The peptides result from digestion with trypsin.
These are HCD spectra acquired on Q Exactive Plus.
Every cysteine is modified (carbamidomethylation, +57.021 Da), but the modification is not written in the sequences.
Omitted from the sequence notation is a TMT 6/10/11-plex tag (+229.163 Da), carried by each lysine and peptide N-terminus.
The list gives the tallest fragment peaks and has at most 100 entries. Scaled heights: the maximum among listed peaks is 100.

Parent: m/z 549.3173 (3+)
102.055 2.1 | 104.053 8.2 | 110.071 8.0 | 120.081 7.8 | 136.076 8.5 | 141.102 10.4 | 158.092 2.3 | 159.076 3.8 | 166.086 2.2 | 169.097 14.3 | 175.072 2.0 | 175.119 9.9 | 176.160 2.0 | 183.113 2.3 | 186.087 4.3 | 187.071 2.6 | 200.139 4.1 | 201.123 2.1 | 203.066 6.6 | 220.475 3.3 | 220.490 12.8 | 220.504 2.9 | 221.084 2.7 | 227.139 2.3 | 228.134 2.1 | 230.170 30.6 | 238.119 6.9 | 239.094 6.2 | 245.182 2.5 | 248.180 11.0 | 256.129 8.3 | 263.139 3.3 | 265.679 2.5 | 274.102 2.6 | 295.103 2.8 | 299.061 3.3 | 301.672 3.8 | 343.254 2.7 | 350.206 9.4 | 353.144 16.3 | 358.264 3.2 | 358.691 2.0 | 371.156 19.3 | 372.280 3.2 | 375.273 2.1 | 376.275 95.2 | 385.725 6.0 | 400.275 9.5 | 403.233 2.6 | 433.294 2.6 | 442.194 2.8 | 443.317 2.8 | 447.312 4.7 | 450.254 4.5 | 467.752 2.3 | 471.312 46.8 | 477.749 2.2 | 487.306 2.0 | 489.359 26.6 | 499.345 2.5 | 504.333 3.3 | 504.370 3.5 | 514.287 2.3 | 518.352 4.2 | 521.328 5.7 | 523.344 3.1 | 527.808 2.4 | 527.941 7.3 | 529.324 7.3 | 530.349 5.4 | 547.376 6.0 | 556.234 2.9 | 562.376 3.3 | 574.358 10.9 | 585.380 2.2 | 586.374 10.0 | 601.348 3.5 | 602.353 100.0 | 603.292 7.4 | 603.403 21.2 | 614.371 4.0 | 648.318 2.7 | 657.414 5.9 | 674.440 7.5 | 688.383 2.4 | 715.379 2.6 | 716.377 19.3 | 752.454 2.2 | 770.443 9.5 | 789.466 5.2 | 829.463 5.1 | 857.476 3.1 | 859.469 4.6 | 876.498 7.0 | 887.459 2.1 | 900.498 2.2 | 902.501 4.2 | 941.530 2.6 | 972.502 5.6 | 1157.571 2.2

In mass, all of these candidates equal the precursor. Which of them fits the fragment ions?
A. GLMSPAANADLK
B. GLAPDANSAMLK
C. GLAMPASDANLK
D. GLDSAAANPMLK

Option: C; peptide: GLAMPASDANLK. Number of matched b and y ions: 7 for A, 6 for B, 14 for C and 5 for D.

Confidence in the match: 99%
Fragment assignments:
m/z 602.35: b4
m/z 376.28: y1
m/z 471.31: b3
m/z 230.17: tag ion
m/z 489.36: y2
m/z 603.40: y3
m/z 371.16: int PASD
m/z 169.10: int PA
m/z 574.36: a4
m/z 141.10: int PA-CO
m/z 586.37: y3-NH3
m/z 770.44: b6
m/z 400.28: b2
m/z 256.13: int PAS
m/z 104.05: Imm-M
m/z 674.44: y4
m/z 876.50: y6
m/z 238.12: int PAS-H2O
m/z 203.07: int SD
m/z 657.41: y4-NH3
m/z 972.50: b8
m/z 789.47: y5
m/z 859.47: y6-NH3
m/z 186.09: int AN
m/z 200.14: int NL-CO
m/z 159.08: int AS
m/z 358.26: y1-H2O
m/z 372.28: a2
m/z 857.48: b7
m/z 556.23: int PASDAN
m/z 442.19: int PASDA
m/z 443.32: a3
m/z 274.10: int ASD
m/z 187.07: int DA
m/z 245.18: y2²⁺
m/z 158.09: int AN-CO
m/z 514.29: y8-NH3²⁺
m/z 1157.57: b10
m/z 228.13: int NL
m/z 175.07: int SD-CO